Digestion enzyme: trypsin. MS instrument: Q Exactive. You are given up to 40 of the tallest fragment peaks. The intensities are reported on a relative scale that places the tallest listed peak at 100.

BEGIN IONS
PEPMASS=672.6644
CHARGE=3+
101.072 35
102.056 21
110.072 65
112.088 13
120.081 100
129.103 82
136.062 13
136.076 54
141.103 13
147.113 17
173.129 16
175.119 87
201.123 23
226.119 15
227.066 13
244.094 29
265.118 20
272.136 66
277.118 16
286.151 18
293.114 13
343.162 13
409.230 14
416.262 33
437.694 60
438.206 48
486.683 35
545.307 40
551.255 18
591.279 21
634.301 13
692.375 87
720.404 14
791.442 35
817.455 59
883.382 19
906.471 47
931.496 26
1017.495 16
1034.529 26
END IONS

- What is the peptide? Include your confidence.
  1) YEKEFDAVQDVFELQR (high, 99%)

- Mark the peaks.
  101.072 -> imm Q | 102.056 -> imm E | 112.088 -> imm R-NH3 | 120.081 -> imm F | 136.076 -> imm Y | 175.119 -> y1 | 244.094 -> int QD | 265.118 -> a2 | 277.118 -> int EF | 286.151 -> y2-NH3 | 293.114 -> b2 | 343.162 -> int VQD | 416.262 -> y3 | 545.307 -> y4 | 692.375 -> y5 | 791.442 -> y6 | 883.382 -> b7 | 906.471 -> y7 | 1017.495 -> y8-NH3 | 1034.529 -> y8

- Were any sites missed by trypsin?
  The missed-cleavage count is 1, with no cut after K3.

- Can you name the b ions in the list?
  b2 and b7.

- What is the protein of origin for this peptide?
  Cytochrome c oxidase subunit 6, mitochondrial (cox-6, Q01359), residues 55 to 70.

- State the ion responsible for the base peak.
  The signal at m/z 120.081 is annotated imm F: the immonium ion of phenylalanine.